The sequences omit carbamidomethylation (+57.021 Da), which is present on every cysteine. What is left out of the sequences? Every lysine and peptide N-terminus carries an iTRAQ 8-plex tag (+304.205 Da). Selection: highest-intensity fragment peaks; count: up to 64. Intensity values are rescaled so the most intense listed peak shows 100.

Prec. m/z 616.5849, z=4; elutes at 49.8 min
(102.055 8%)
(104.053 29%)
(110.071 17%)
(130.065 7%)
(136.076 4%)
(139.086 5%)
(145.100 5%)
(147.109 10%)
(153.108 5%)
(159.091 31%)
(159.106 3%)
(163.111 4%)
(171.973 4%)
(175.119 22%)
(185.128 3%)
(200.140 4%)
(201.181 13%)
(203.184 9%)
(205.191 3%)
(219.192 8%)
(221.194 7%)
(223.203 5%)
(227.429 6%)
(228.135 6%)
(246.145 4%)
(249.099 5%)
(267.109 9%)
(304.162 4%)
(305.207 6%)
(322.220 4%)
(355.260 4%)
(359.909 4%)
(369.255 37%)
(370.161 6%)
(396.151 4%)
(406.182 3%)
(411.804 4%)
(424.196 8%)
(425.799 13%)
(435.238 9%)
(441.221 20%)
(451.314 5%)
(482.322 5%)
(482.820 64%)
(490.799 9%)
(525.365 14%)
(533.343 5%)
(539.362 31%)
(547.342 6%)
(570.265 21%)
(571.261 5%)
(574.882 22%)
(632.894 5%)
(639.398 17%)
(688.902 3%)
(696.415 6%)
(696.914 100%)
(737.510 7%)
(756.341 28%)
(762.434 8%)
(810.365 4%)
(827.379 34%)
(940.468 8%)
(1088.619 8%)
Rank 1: KINLAEDMLAWEHER
Posterior probability: 0.99
Molecular formula: C95[13C]14H175N29[15N]2O31S; Calculated monoisotopic mass: 2462.3201 Da; Backbone bonds with an ion: 14 of 14; Precursor neutral mass: 2462.310 Da; Order not fixed by the main ion series: none
Marked peaks:
(102.055 8%) = imm. E
(104.053 29%) = imm. M
(110.071 17%) = imm. H
(130.065 7%) = ?
(136.076 4%) = ?
(139.086 5%) = ?
(145.100 5%) = ?
(147.109 10%) = ?
(153.108 5%) = ?
(159.091 31%) = imm. W
(159.106 3%) = ?
(163.111 4%) = ?
(171.973 4%) = ?
(175.119 22%) = y1
(185.128 3%) = LA internal
(200.140 4%) = IN-CO internal
(201.181 13%) = ?
(203.184 9%) = ?
(205.191 3%) = ?
(219.192 8%) = ?
(221.194 7%) = ?
(223.203 5%) = ?
(227.429 6%) = ?
(228.135 6%) = IN internal
(246.145 4%) = ?
(249.099 5%) = EH-H2O internal
(267.109 9%) = EH internal
(304.162 4%) = y2
(305.207 6%) = ?
(322.220 4%) = ?
(355.260 4%) = ?
(359.909 4%) = ?
(369.255 37%) = b1^2
(370.161 6%) = y5-NH3^2
(396.151 4%) = EHE internal
(406.182 3%) = ?
(411.804 4%) = ?
(424.196 8%) = y3-NH3
(425.799 13%) = b2^2
(435.238 9%) = ?
(441.221 20%) = y3
(451.314 5%) = ?
(482.322 5%) = ?
(482.820 64%) = b3^2
(490.799 9%) = ?
(525.365 14%) = ?
(533.343 5%) = ?
(539.362 31%) = b4^2
(547.342 6%) = ?
(570.265 21%) = y4
(571.261 5%) = ?
(574.882 22%) = b5^2
(632.894 5%) = ?
(639.398 17%) = b6^2
(688.902 3%) = ?
(696.415 6%) = ?
(696.914 100%) = b7^2
(737.510 7%) = b1
(756.341 28%) = y5
(762.434 8%) = b8^2
(810.365 4%) = y6-NH3
(827.379 34%) = y6
(940.468 8%) = y7
(1088.619 8%) = ?

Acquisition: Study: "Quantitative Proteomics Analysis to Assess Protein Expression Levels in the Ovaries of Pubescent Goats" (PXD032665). The sample material stems from Capra hircus. Sample conditions: strain: Anhui white goat; material: ovary; itraq mix: prepubertal and pubertal ovaries. The protease here was trypsin. Spectra were acquired on Q Exactive HF.